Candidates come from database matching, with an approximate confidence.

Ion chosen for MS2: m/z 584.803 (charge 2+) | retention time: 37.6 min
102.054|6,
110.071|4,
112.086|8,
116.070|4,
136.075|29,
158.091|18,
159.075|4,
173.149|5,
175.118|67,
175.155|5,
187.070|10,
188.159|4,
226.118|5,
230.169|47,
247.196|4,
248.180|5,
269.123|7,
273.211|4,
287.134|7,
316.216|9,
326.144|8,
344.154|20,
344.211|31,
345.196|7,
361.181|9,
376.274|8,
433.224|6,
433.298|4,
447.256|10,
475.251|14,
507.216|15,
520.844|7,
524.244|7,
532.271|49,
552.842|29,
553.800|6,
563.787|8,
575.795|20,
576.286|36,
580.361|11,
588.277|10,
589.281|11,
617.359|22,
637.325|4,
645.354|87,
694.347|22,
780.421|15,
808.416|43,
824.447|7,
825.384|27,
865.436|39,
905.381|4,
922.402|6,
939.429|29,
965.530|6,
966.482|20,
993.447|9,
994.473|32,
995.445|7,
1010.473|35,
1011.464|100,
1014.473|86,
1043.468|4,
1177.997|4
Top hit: (tmt)-NMGLYGER
Confidence: 0.99
Could also be: nothing close
Modified residues: a TMT 6/10/11-plex tag on the N-terminus
Formula: C47[13C]4H82N13[15N]O15S
Calculated mass: 1167.5909 Da
Share of listed intensity explained: 61%
Cleavages seen: 7 of 7
Protein: Aspartate aminotransferase (GOT2, A0ABI7W0V2)
Position in protein: 237-244
Taxon: Felis catus
Measured neutral mass: 1167.591 Da
Residues whose order the peaks leave open: none
Peak assignments:
- 102.054: E immonium
- 112.086: R-NH3 immonium
- 136.075: Y immonium
- 158.091: y1-NH3
- 159.075: internal GE-CO
- 175.118: y1
- 187.070: internal GE
- 230.169: cleaved tag
- 287.134: y2-NH3
- 316.216: a1
- 344.154: y3-NH3
- 344.211: b1
- 361.181: y3
- 447.256: a2
- 475.251: b2
- 507.216: y4-NH3
- 524.244: y4
- 532.271: b3
- 575.795: precursor-H2O^2
- 576.286: precursor-NH3^2
- 617.359: a4
- 637.325: y5
- 645.354: b4
- 694.347: y6
- 780.421: a5
- 808.416: b5
- 825.384: y7
- 865.436: b6
- 966.482: a7
- 994.473: b7

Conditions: Organism of origin: Felis catus. Peptides were generated by digestion with trypsin. The data come from Orbitrap Fusion Lumos.